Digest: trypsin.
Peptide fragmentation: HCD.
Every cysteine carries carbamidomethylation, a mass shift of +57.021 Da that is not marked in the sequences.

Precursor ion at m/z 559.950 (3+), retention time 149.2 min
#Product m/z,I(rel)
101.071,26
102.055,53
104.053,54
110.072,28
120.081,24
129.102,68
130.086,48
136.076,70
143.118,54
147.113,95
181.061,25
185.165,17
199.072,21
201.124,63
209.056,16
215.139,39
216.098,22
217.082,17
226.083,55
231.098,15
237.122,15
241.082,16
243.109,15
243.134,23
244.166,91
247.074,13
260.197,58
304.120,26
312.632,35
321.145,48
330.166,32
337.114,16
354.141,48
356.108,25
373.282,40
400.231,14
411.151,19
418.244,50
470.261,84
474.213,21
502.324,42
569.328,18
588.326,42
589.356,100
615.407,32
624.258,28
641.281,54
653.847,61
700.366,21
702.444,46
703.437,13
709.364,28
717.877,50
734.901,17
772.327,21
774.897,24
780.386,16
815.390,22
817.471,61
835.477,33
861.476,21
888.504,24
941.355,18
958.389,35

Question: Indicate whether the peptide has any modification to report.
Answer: No, none.

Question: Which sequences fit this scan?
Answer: {"ENQMRMADLSELLK": "high"}

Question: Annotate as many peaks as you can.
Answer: 147.113 -> y1; 260.197 -> y2; 373.282 -> y3; 502.324 -> y4; 589.356 -> y5; 702.444 -> y6; 817.471 -> y7; 888.504 -> y8; 588.326 -> y10 2+; 653.847 -> y11 2+; 717.877 -> y12 2+; 774.897 -> y13 2+; 129.102 -> y1-H2O; 130.086 -> y1-NH3; 400.231 -> y7-H2O 2+; 709.364 -> y12-NH3 2+; 226.083 -> b2-H2O; 354.141 -> b3-H2O; 641.281 -> b5-H2O; 321.145 -> b5-H2O 2+; 772.327 -> b6-H2O; 958.389 -> b8-H2O; 102.055 -> a1; 216.098 -> a2; 199.072 -> internal SE-H2O; 201.124 -> internal LS; 215.139 -> internal EL-CO; 217.082 -> internal SE; 243.109 -> internal NQ; 243.134 -> internal EL; 330.166 -> internal LSE; 474.213 -> internal RMAD; 101.071 -> imm(Q); 104.053 -> imm(M)